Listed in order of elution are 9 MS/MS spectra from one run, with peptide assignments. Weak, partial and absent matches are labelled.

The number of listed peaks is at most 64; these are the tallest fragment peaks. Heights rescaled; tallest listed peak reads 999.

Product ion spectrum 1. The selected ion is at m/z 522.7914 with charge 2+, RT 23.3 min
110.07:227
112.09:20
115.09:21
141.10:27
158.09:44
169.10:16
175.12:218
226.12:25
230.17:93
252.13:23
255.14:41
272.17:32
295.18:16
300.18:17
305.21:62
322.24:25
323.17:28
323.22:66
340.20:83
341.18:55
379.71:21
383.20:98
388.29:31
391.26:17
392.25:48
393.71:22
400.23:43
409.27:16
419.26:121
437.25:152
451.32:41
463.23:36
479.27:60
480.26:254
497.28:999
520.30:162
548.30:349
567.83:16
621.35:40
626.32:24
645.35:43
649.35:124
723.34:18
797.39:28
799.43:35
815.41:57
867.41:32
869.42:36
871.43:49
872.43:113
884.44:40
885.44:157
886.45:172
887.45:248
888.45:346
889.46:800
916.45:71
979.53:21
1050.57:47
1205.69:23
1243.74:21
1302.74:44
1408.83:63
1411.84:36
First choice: no peptide assigned
Measured neutral mass: 1043.568 Da

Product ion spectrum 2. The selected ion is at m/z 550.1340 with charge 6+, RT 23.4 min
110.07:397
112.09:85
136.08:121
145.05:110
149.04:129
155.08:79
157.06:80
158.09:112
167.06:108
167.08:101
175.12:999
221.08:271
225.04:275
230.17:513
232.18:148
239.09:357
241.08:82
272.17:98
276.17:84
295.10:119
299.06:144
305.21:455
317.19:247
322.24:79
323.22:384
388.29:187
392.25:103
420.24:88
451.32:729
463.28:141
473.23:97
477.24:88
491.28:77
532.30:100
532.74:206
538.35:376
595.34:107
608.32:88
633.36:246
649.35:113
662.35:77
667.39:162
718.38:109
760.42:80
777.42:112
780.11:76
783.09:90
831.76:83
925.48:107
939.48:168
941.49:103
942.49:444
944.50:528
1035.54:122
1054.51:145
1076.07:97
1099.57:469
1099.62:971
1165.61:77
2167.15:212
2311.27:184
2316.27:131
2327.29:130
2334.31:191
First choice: not identified
Measured neutral mass: 3294.760 Da

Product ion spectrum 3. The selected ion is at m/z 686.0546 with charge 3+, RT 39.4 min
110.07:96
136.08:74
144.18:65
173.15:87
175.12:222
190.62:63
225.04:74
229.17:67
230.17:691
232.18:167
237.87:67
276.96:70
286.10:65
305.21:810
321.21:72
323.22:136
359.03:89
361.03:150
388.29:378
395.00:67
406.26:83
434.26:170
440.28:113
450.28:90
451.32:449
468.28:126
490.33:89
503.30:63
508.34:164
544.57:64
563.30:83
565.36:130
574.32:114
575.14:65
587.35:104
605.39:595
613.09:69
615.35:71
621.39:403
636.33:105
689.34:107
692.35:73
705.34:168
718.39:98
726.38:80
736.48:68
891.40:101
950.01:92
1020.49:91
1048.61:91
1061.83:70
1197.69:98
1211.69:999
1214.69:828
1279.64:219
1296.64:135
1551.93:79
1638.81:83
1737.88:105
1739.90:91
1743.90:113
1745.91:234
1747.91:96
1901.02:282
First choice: not identified
Measured neutral mass: 2055.142 Da

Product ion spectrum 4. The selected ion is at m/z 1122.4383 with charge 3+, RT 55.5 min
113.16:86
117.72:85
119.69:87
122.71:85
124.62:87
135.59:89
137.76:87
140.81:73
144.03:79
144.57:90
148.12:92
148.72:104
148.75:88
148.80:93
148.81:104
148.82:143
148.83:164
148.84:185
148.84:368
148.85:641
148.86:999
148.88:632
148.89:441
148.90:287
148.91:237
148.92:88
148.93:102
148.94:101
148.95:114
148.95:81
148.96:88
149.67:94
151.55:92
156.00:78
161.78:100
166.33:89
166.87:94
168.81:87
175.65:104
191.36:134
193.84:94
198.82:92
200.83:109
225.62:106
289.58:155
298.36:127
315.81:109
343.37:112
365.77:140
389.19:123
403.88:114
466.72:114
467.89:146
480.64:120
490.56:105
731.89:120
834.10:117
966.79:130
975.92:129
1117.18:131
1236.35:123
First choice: unknown
Measured neutral mass: 3364.293 Da

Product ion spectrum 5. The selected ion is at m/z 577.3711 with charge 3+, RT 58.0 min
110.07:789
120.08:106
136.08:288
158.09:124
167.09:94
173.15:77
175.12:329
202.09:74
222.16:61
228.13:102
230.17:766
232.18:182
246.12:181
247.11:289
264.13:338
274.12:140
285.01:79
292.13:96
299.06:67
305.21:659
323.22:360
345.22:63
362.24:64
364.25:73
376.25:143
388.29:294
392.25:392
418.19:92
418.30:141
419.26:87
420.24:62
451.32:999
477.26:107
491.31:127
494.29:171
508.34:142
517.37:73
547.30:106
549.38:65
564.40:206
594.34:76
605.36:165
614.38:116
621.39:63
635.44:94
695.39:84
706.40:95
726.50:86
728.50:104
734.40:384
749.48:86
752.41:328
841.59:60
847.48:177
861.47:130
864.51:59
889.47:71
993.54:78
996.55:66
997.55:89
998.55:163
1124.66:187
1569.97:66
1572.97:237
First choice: no peptide assigned
Measured neutral mass: 1729.091 Da

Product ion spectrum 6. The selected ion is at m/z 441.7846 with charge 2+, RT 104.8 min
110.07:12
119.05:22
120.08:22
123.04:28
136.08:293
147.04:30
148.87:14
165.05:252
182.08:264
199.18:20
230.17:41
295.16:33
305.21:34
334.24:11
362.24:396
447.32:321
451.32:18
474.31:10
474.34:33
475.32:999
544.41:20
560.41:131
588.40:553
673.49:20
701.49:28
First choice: not identified
Measured neutral mass: 881.555 Da

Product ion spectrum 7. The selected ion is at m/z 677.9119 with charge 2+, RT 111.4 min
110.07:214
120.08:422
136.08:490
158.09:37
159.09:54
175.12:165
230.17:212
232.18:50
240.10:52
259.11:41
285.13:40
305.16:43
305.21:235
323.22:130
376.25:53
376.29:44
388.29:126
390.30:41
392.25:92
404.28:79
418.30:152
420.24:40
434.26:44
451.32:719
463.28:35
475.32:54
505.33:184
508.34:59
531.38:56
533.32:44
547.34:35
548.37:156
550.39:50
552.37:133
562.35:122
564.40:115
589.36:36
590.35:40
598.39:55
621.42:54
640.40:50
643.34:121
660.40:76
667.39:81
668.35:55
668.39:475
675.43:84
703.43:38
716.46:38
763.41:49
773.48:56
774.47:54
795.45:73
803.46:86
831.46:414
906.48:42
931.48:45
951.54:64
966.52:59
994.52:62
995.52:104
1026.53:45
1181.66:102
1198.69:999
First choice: [+304.2071]-VANAILFFR - 70%
Measured neutral mass: 1353.809 Da
Fragment ions: 120.08: immonium F, 158.09: y(1)-NH3, 175.12: y(1), 305.16: y(2)-NH3, 305.21: tag ion, 376.29: a(1), 404.28: b(1), 475.32: b(2), 589.36: b(3), 660.40: b(4), 773.48: b(5), 951.54: y(8)

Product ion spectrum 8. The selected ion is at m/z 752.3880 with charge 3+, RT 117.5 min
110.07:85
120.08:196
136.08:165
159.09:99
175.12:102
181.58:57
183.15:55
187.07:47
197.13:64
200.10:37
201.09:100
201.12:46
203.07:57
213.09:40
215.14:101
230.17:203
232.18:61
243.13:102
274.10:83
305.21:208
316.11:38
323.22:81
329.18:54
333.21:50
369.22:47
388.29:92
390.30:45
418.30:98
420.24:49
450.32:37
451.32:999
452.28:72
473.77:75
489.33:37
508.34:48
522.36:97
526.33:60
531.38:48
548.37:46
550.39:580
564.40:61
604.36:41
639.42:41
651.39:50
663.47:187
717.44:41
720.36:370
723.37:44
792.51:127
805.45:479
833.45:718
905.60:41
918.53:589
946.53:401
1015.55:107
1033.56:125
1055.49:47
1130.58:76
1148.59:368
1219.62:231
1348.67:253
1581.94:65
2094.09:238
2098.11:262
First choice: no confident match
Measured neutral mass: 2254.142 Da

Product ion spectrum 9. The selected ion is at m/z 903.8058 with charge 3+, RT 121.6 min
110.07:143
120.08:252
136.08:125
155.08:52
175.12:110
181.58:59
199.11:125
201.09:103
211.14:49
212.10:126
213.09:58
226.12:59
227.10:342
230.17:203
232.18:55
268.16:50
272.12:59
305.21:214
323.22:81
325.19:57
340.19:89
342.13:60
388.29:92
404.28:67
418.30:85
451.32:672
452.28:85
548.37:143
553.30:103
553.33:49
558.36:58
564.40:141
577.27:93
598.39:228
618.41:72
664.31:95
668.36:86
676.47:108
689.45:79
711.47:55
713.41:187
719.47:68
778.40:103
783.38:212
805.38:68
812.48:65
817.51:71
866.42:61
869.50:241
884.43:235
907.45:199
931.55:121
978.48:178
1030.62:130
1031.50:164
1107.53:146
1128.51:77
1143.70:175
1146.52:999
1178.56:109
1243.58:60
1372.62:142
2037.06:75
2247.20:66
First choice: unidentified
Measured neutral mass: 2708.396 Da

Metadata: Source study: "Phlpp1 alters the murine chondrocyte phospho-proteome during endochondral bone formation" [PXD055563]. The sample under study is from Mus musculus. Conditions of this sample: material: chondrocytes; extract: total protein (unenriched); fraction: 01. Digestion was done with trypsin. Spectrometer: Orbitrap Fusion Lumos.